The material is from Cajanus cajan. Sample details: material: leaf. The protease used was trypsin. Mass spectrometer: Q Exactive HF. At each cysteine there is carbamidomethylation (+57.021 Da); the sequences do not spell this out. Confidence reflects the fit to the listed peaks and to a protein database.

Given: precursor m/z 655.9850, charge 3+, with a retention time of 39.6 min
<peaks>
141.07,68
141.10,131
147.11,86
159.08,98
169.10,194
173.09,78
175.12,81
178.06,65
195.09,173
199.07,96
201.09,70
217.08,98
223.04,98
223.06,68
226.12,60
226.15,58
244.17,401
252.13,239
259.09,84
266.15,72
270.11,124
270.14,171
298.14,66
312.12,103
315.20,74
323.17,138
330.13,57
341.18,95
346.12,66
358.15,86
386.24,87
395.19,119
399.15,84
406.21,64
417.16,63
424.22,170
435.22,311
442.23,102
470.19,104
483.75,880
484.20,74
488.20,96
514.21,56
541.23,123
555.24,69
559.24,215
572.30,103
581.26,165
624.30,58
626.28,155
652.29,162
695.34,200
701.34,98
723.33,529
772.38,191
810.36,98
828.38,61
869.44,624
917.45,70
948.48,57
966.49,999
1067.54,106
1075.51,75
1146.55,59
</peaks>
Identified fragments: 141.07: b2-H2O, 141.10: internal AP-CO, 147.11: y1, 159.08: b2, 169.10: internal AP, 173.09: internal AT, 199.07: internal SE-H2O, 201.09: internal EA, 217.08: internal SE, 226.15: y2-H2O, 244.17: y2, 252.13: internal PAT-H2O, 259.09: internal EE, 266.15: internal PPA, 270.11: b3-H2O, 270.14: internal PAT, 298.14: internal PAE, 312.12: internal EEA-H2O, 315.20: y3, 330.13: internal EEA, 341.18: internal APAT, 346.12: internal SEE, 386.24: y4, 395.19: internal PPAE, 399.15: b4-H2O, 417.16: b4, 435.22: y9++, 442.23: internal PATAT, 470.19: b5-H2O, 483.75: y10++, 484.20: internal PAEGE, 488.20: b5, 541.23: b6-H2O, 555.24: internal PAEGEA, 559.24: b6, 572.30: y6, 581.26: internal PPAEGE, 701.34: y7, 772.38: y8, 810.36: b9-H2O, 828.38: b9, 869.44: y9, 948.48: y10-H2O, 966.49: y10, 1067.54: y11
Best candidate: ASEEAAPATATPPAEGEAAPK
ID confidence: 99%
Modifications: none | Formula: C83H132N22O33 | Mass error: +0.2 ppm | Matched intensity: 76% | Cleavages seen: 15 of 20 | Measured neutral mass: 1964.933 Da